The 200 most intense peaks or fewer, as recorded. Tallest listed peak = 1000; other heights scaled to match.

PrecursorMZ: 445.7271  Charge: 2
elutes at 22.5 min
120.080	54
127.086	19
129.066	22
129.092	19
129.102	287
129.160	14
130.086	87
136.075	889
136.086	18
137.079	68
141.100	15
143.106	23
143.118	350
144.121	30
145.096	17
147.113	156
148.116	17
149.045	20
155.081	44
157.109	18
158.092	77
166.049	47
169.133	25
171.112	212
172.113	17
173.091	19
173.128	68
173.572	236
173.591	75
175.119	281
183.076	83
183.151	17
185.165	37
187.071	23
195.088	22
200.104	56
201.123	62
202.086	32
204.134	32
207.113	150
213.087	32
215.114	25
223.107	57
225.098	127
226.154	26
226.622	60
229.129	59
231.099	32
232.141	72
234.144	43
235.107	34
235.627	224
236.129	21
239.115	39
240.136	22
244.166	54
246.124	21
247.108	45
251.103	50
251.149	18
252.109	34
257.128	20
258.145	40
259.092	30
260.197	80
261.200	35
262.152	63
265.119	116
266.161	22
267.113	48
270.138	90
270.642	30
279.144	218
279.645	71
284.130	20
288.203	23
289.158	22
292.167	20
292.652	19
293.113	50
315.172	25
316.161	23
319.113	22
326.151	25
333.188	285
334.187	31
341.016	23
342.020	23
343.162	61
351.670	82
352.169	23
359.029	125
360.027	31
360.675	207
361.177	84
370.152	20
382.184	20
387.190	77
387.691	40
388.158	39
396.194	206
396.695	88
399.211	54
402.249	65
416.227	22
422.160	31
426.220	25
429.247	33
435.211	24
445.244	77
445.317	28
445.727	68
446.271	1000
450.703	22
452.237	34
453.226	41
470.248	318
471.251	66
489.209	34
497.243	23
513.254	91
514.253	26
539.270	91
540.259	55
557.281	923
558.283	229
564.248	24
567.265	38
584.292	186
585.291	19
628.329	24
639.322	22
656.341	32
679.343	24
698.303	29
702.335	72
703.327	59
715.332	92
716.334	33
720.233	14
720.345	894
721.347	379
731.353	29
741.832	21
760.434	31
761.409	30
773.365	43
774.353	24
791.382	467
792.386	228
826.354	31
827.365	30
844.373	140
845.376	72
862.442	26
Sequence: VAYSHTGR (confidence 99%)
PTMs: none; Elemental formula: C38H59N13O12; Precursor error: -1.1 ppm; Intensity explained: 59%; Bond coverage: 7 of 7; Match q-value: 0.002; Source protein: Endoplasmic reticulum-Golgi intermediate compartment protein 1 (Ergic1, Q9DC16); Position in protein: 217-224; Observed mass: 889.440 Da; Specificity: one end was not made by the enzyme
Peaks accounted for:
immonium Y 136.075
immonium Y M+1 137.079
a2 143.118
a2 M+1 144.121
y1-H2O 157.109
y1-NH3 158.092
b2 171.112
y1 175.119
internal AY-CO 207.113
y2-NH3 215.114
internal YS-CO 223.107
internal SH 225.098
y4-H2O²⁺ 226.622
y2 232.141
internal AY 235.107
y4²⁺ 235.627
y4²⁺ M+1 236.129
internal HT 239.115
internal YS 251.103
y5-H2O²⁺ 270.138
y5-H2O²⁺ M+1 270.642
y5²⁺ 279.144
y5²⁺ M+1 279.645
y3 333.188
y6-H2O²⁺ 351.670
y6-H2O²⁺ M+1 352.169
y6²⁺ 360.675
y6²⁺ M+1 361.177
y7-H2O²⁺ 387.190
y7-H2O²⁺ M+1 387.691
y7²⁺ 396.194
y7²⁺ M+1 396.695
precursor²⁺ 445.727
y4-H2O 452.237
y4-NH3 453.226
y4 470.248
y4 M+1 471.251
internal YSHT 489.209
y5-H2O 539.270
b5-H2O 540.259
y5 557.281
y5 M+1 558.283
y6-H2O 702.335
y6 720.345
y6 M+1 721.347
y7-H2O 773.365
y7-NH3 774.353
y7 791.382
y7 M+1 792.386

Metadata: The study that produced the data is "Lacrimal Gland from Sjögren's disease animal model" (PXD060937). Species sampled: Mus musculus. Conditions of this sample: material: lacrimal gland; strain: BALB/c; health: healthy control; time: 38 weeks of age; extract: urea lysate, S-Trap tryptic digest. Proteins were subjected to digestion with trypsin. These are HCD spectra acquired on Orbitrap Fusion ETD.